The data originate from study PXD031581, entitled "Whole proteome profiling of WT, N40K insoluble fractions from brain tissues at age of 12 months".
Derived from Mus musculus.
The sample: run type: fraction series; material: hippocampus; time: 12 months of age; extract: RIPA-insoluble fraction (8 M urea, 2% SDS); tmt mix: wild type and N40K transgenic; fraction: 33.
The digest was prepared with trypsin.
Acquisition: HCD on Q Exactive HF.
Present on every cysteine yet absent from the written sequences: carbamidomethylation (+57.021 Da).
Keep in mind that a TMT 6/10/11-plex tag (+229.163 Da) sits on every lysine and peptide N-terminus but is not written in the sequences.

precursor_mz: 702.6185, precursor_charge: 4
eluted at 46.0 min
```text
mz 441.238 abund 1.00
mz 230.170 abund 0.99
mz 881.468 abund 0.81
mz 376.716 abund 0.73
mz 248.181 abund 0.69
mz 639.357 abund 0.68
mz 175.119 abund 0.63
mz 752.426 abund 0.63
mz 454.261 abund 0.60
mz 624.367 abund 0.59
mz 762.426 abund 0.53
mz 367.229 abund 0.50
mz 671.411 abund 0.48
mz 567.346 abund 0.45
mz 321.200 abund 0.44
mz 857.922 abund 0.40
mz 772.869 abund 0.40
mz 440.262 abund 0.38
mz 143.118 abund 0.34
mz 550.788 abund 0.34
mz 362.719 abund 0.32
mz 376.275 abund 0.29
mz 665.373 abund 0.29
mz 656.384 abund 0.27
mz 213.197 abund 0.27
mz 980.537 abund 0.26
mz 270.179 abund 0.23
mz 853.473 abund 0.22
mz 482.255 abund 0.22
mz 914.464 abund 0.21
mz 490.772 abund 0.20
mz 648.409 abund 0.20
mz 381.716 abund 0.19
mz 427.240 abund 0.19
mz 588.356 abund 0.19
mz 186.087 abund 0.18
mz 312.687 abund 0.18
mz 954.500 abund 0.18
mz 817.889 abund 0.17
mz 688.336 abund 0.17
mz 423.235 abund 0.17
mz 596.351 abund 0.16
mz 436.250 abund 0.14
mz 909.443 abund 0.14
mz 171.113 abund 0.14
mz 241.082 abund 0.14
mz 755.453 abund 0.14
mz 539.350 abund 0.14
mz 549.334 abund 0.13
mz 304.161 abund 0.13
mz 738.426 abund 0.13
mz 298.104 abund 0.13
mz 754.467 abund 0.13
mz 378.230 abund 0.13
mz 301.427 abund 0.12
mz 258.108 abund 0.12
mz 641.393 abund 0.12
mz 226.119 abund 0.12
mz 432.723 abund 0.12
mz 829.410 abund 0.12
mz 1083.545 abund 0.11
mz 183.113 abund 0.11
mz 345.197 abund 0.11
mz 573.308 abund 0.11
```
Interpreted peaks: 175.119 is y(1) +R, 304.161 is y(2) +E, 656.384 is y(5) +PVR, 755.453 is y(6) +V, 378.230 is y(6)++, 550.788 is y(9)++ +ESE, 772.869 is y(14)++, 829.410 is y(15)++ +I, 857.922 is y(16)++ +G, 914.464 is y(17)++ +I, 367.229 is b(1) +H, 454.261 is b(2) +S, 567.346 is b(3) +L, 624.367 is b(4) +G, 312.687 is b(4)++, 752.426 is b(5) +Q, 376.716 is b(5)++, 881.468 is b(6) +E, 441.238 is b(6)++, 980.537 is b(7) +V, 490.772 is b(7)++, 639.357 is y(5)-NH3, 738.426 is y(6)-NH3, 954.500 is y(8)-NH3, 1083.545 is y(9)-NH3, 436.250 is b(2)-H2O, 549.334 is b(3)-H2O, 432.723 is b(6)-NH3++, 482.255 is b(7)-NH3++, 539.350 is a(3), 853.473 is a(6), 143.118 is int LG-CO, 171.113 is int LG, 186.087 is int GQ, 258.108 is int QE, 270.179 is int VIG, 230.170 is whole tag
Proposed peptide: HSLGQEVIGIGGSQDESEVPVRER
Estimated confidence: 0.99
Modified residues: only the fixed ones
Monoisotopic mass: 2806.4412 Da
Error: +1.3 ppm
Share of listed intensity explained: 67%
Protein: 182 kDa tankyrase-1-binding protein (Tnks1bp1, P58871)
Protein positions: 795-818
Neutral mass: 2806.445 Da
Stretches of unproven order: G11-D15, E16-E18, P20-R22